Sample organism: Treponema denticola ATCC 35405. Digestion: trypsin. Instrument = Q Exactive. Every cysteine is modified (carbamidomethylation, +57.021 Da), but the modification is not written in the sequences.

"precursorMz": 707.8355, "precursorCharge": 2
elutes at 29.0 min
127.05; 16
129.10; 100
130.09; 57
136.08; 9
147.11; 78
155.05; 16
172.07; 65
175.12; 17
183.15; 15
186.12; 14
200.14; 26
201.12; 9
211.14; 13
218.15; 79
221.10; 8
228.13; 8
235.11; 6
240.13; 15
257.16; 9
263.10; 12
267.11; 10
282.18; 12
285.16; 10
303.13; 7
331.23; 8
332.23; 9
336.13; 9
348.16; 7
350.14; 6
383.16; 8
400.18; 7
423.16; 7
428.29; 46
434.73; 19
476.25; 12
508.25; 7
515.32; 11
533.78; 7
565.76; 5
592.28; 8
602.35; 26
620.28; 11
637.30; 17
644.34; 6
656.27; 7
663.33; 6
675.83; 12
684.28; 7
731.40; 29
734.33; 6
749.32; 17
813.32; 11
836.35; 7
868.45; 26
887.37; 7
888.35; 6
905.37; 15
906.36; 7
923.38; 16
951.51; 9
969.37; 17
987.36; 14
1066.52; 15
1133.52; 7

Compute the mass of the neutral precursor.
Neutral mass: 1413.656 Da; formula: (m/z − 1.00728) × 2.

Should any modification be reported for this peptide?
Yes, the peptide carries oxidation on M5.

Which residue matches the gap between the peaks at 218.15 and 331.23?
Observed 113.08, residue mass 113.08, matched to leucine or isoleucine (L/I).

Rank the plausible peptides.
GNLDM[+15.9949]HESSPLAK
Conf.: 99%

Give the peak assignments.
147.11 y1, 218.15 y2, 331.23 y3, 428.29 y4, 515.32 y5, 602.35 y6, 731.40 y7, 868.45 y8, 434.73 y8 2+, 508.25 y9 2+, 565.76 y10 2+, 172.07 b2, 285.16 b3, 400.18 b4, 684.28 b6, 813.32 b7, 129.10 y1-H2O, 130.09 y1-NH3, 200.14 y2-H2O, 201.12 y2-NH3, 476.25 y9-CH4SO 2+, 1066.52 y10-CH4SO, 155.05 b2-NH3, 383.16 b4-NH3, 620.28 b6-CH4SO, 749.32 b7-CH4SO, 836.35 b8-CH4SO, 923.38 b9-CH4SO, 969.37 b9-H2O, 1133.52 b11-CH4SO, 257.16 a3, 675.83 precursor-CH4SO 2+, 183.15 int PL-CO, 211.14 int PL, 228.13 int NL, 267.11 int HE, 282.18 int PLA

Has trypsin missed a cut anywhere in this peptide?
Missed sites: 0.